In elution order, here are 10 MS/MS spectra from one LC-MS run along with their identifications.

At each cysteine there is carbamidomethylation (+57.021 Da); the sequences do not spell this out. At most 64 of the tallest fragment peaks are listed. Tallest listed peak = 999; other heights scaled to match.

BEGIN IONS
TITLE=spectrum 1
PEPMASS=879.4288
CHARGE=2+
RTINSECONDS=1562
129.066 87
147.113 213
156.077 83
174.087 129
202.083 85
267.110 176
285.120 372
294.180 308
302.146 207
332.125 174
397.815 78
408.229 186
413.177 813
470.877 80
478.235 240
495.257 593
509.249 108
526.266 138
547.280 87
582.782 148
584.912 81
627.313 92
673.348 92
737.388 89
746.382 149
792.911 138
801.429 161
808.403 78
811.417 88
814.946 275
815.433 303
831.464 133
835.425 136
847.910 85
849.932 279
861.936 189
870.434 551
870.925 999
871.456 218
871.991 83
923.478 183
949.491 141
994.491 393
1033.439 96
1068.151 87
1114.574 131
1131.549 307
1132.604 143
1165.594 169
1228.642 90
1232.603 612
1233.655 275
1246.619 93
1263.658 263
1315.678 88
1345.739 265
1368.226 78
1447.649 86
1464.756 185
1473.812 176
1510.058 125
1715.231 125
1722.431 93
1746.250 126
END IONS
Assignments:
870.925 → p-NH3²⁺
413.177 → b3
1232.603 → y11
495.257 → y4
870.434 → p-H2O²⁺
994.491 → y9
285.120 → b2
294.180 → y2
1131.549 → y10
478.235 → y4-NH3
147.113 → y1
408.229 → y3
267.110 → b2-H2O
582.782 → b10²⁺
526.266 → b4
174.087 → internal-SN-CO
627.313 → b5
673.348 → y12²⁺
737.388 → y13²⁺
129.066 → a1
1447.649 → b13-NH3
202.083 → internal-SN
Peptide: [Acetyl]-NQQITHANNTVSNFK
Confidence in the match: secure
PTMs: acetylation on the N-terminus | Error: -3.5 ppm | Cleavages seen: 10 of 14 | Stretches of unproven order: N1-Q2, A7-T10

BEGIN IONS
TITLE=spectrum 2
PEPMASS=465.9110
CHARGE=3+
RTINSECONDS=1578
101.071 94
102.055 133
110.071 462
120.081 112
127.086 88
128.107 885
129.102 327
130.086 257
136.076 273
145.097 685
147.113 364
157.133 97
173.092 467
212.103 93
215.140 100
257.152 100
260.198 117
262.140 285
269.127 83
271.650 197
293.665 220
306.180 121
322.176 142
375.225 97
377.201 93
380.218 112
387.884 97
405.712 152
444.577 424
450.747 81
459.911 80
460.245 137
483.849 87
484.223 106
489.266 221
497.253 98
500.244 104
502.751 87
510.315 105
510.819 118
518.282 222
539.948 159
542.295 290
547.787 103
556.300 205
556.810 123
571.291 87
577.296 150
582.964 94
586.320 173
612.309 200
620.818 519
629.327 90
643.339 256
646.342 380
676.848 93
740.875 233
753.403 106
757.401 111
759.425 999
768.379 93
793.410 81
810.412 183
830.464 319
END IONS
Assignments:
128.107 → a1
620.818 → y11²⁺
147.113 → y1
129.102 → y1-H2O
542.295 → b4
262.140 → y2
130.086 → y1-NH3
643.339 → y6
489.266 → y4
293.665 → y5²⁺
556.300 → y10²⁺
612.309 → y11-NH3²⁺
271.650 → b4²⁺
810.412 → b7
586.320 → y5
405.712 → b7²⁺
322.176 → y6²⁺
460.245 → p-NH3³⁺
102.055 → Imm-E
753.403 → b6
547.787 → y10-NH3²⁺
257.152 → a2
375.225 → y3
212.103 → internal-PN
377.201 → b6²⁺
502.751 → b9-NH3²⁺
269.127 → internal-PNG
459.911 → p-H2O³⁺
Peptide: [Acetyl]-LERTPNGPNIDK
Confidence in the match: secure
PTMs: acetylation on the N-terminus | Error: -3.0 ppm | Cleavages seen: 9 of 11 | Stretches of unproven order: R3-T4, P5-N6

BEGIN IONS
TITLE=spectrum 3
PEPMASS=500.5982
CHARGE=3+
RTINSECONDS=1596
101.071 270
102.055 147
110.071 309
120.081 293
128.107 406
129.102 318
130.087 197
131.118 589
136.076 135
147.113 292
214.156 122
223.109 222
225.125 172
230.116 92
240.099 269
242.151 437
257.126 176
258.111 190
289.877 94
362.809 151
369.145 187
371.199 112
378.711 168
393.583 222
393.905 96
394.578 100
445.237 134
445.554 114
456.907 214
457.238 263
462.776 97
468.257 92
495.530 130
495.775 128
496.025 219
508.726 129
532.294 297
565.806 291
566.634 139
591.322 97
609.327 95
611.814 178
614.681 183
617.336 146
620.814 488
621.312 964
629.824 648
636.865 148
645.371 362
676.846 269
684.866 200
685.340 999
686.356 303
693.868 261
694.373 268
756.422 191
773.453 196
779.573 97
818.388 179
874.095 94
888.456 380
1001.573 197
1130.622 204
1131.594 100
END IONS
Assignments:
685.340 → y11-NH3²⁺
621.312 → y10-NH3²⁺
629.824 → y10²⁺
620.814 → y10-H2O²⁺
242.151 → b2
888.456 → y7
645.371 → y5
129.102 → y1-H2O
147.113 → y1
101.071 → Imm-Q
130.087 → y1-NH3
225.125 → b2-NH3
102.055 → Imm-E
214.156 → a2
Peptide: LQQELDQLNRDK
Confidence in the match: probable
PTMs: none | Error: -0.8 ppm | Cleavages seen: 4 of 11 | Stretches of unproven order: L1-Q2, Q3-L5, D6-Q7, L8-D11

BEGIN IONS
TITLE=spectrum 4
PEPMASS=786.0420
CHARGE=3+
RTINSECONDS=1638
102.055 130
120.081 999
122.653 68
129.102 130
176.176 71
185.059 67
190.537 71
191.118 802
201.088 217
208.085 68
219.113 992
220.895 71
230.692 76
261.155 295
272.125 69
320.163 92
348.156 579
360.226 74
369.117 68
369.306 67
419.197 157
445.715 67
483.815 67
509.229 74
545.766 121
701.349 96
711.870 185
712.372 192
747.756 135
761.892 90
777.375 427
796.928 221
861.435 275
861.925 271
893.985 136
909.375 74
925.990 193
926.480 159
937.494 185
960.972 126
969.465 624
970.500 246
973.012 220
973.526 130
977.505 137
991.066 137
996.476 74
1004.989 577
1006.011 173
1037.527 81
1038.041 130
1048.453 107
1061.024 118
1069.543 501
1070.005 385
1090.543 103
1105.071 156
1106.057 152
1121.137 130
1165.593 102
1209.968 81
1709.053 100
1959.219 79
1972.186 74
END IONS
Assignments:
120.081 → Imm-F
219.113 → b2
191.118 → a2
969.465 → y17²⁺
348.156 → b3
1004.989 → y18²⁺
261.155 → y2
861.435 → y15²⁺
201.088 → internal-AE
419.197 → b4
102.055 → Imm-E
129.102 → y1-H2O
545.766 → y9-H2O²⁺
1090.543 → y9-H2O
701.349 → y6-NH3
320.163 → a3
360.226 → y3
996.476 → y18-NH3²⁺
272.125 → internal-AEA
Peptide: FAEASEEAVSVQRSM[Oxidation]QETVNK
Confidence in the match: probable
PTMs: oxidation on M15 | Error: +1.2 ppm | Cleavages seen: 6 of 20 | Stretches of unproven order: F1-A2, S5-E6, E7-T18, N20-K21

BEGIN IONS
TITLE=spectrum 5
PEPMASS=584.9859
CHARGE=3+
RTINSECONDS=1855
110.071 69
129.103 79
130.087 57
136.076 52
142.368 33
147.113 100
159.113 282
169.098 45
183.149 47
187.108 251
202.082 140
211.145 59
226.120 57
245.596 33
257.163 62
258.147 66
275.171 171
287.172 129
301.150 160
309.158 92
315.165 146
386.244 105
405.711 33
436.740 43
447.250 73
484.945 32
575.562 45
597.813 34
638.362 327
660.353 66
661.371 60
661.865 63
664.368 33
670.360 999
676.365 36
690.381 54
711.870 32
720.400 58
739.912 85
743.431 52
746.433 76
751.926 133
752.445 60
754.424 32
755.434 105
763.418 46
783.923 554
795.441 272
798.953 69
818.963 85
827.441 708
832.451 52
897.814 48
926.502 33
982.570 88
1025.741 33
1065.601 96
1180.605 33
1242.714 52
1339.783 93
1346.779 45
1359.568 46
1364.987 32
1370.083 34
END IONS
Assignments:
670.360 → y11²⁺
827.441 → y15²⁺
783.923 → y14²⁺
638.362 → y11-CH4SO²⁺
159.113 → a2
795.441 → y15-CH4SO²⁺
187.108 → b2
275.171 → y2
301.150 → b4
315.165 → internal-SGGL
202.082 → internal-SGG
751.926 → y14-CH4SO²⁺
147.113 → y1
129.103 → y1-H2O
110.071 → Imm-H
258.147 → y2-NH3
257.163 → y2-H2O
211.145 → internal-LP
130.087 → y1-NH3
226.120 → b3-H2O
183.149 → internal-LP-CO
169.098 → b2-H2O
Peptide: VSGGLPLM[Oxidation]HVRISDQK
Confidence in the match: probable
PTMs: oxidation on M8 | Error: +0.4 ppm | Cleavages seen: 6 of 15 | Stretches of unproven order: P6-D14

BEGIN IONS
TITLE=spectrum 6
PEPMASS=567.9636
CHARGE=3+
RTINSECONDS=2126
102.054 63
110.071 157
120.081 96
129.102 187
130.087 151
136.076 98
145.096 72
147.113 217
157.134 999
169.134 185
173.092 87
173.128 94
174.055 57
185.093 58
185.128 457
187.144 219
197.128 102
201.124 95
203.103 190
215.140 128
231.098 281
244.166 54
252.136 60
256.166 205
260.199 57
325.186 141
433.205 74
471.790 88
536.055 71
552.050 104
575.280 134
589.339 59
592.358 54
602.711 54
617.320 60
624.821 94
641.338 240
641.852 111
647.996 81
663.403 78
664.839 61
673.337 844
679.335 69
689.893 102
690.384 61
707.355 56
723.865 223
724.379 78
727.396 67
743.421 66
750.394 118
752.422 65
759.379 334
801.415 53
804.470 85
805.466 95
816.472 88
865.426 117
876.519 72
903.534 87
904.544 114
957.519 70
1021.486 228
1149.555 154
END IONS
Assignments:
157.134 → a2
673.337 → y11²⁺
185.128 → b2
759.379 → y13²⁺
641.338 → y11-CH4SO²⁺
1021.486 → y8
723.865 → y12²⁺
147.113 → y1
256.166 → b3
129.102 → y1-H2O
169.134 → internal-PV-CO
1149.555 → y9
130.087 → y1-NH3
325.186 → internal-PVQ
575.280 → y9²⁺
197.128 → internal-PV
624.821 → y10²⁺
173.092 → internal-AT
433.205 → y6²⁺
145.096 → internal-AT-CO
Peptide: AIATPVQGVWDM[Oxidation]RNK
Confidence in the match: secure
PTMs: oxidation on M12 | Error: +1.3 ppm | Cleavages seen: 8 of 14 | Stretches of unproven order: A1-I2, G8-V9, W10-N14

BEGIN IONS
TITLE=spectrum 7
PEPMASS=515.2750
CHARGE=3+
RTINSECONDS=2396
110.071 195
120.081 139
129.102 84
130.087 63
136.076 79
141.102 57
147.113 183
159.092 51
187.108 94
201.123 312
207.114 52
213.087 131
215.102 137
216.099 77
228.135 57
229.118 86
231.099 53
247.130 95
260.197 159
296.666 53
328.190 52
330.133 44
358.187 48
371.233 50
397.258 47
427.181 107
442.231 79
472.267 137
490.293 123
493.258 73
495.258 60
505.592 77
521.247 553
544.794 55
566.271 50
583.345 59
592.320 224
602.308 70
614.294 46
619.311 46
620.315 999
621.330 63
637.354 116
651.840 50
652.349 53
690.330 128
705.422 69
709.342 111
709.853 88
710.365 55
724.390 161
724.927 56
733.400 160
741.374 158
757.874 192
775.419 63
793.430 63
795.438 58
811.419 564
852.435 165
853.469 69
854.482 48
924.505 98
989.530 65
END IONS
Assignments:
620.315 → b5
811.419 → y7
521.247 → b4
201.123 → internal-IS
592.320 → a5
147.113 → y1
724.390 → y6
733.400 → b6
260.197 → y2
120.081 → Imm-F
213.087 → internal-TE-H2O
490.293 → y4
637.354 → y5
924.505 → y8
129.102 → y1-H2O
136.076 → Imm-Y
602.308 → b5-H2O
130.087 → y1-NH3
231.099 → internal-TE
371.233 → y3-H2O
358.187 → b3
Peptide: NRSYVISSFTELK
Confidence in the match: secure
PTMs: none | Error: -0.7 ppm | Cleavages seen: 9 of 12 | Stretches of unproven order: N1-S3, T10-E11

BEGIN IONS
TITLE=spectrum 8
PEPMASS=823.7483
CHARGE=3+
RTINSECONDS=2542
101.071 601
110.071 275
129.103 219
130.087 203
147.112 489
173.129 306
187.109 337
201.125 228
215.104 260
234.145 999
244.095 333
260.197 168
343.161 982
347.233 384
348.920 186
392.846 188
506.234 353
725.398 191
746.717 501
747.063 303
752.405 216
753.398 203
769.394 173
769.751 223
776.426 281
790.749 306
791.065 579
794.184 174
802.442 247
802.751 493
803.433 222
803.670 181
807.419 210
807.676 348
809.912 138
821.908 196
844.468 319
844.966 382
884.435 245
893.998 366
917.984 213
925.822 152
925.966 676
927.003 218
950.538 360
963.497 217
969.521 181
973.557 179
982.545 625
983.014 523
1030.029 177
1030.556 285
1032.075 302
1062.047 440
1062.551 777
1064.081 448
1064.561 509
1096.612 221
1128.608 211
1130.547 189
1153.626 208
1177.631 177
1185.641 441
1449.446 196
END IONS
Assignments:
234.145 → y2
343.161 → b3
925.966 → y15²⁺
101.071 → Imm-Q
147.112 → y1
347.233 → y3
506.234 → b4
187.109 → a2
110.071 → Imm-H
215.104 → b2
129.103 → y1-H2O
130.087 → y1-NH3
Peptide: VDQYLYHM[Oxidation]RLSDETLLEISK
Confidence in the match: probable
PTMs: oxidation on M8 | Error: -1.1 ppm | Cleavages seen: 7 of 19 | Stretches of unproven order: V1-D2, Y6-E17

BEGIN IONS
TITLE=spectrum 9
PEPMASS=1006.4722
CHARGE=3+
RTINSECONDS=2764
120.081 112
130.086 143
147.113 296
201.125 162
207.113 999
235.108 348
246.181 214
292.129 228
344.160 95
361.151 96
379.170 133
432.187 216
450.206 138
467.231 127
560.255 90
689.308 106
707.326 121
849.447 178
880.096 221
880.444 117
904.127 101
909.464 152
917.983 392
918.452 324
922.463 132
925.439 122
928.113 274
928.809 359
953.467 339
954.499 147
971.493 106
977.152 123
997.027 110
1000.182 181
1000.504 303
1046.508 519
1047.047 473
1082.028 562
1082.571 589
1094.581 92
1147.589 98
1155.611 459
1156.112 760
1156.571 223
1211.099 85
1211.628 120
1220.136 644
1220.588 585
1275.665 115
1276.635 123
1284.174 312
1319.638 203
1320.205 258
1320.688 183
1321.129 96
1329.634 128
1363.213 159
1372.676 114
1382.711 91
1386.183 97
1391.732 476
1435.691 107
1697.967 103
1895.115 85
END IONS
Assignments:
207.113 → a2
1082.028 → y19²⁺
1046.508 → y18²⁺
1391.732 → y12-NH3
235.108 → b2
953.467 → y17²⁺
147.113 → y1
928.113 → y25³⁺
292.129 → b3
432.187 → b5-H2O
246.181 → y2
1319.638 → y23²⁺
130.086 → y1-NH3
120.081 → Imm-F
361.151 → b4-H2O
560.255 → b6-H2O
Peptide: SFGSAQEFAWAHDSSEYAIRESNSIVK at M+1
Confidence in the match: probable
PTMs: none | Cleavages seen: 8 of 26 | Stretches of unproven order: S1-F2, A5-F8, A11-I25

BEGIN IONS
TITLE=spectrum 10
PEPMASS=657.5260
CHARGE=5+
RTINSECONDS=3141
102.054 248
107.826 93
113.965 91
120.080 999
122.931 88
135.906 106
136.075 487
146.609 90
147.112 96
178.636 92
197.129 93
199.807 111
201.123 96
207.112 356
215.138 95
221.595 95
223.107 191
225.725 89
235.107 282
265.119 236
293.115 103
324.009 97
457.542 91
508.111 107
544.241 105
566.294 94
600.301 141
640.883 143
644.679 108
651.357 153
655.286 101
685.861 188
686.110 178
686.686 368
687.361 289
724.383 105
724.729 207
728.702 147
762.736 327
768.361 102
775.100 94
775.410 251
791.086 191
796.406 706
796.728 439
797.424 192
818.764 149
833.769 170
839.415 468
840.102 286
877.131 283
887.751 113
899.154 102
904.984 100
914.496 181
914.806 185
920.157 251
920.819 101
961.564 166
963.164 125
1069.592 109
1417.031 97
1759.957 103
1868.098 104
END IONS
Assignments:
120.080 → Imm-F
796.406 → y20³⁺
136.075 → Imm-Y
839.415 → y21³⁺
686.686 → y17³⁺
207.112 → a2
762.736 → y19³⁺
235.107 → b2
102.054 → Imm-E
724.383 → y18³⁺
768.361 → b6
147.112 → y1
Peptide: FSYEQLETDLQASRELTSRLHEEINM[Oxidation]K
Confidence in the match: probable
PTMs: oxidation on M26 | Error: +3.3 ppm | Cleavages seen: 7 of 26 | Stretches of unproven order: F1-S2, Y3-L6, Q11-M26

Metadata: Biological source: Homo sapiens. Protease used: trypsin. The technique used to fragment the peptides was HCD.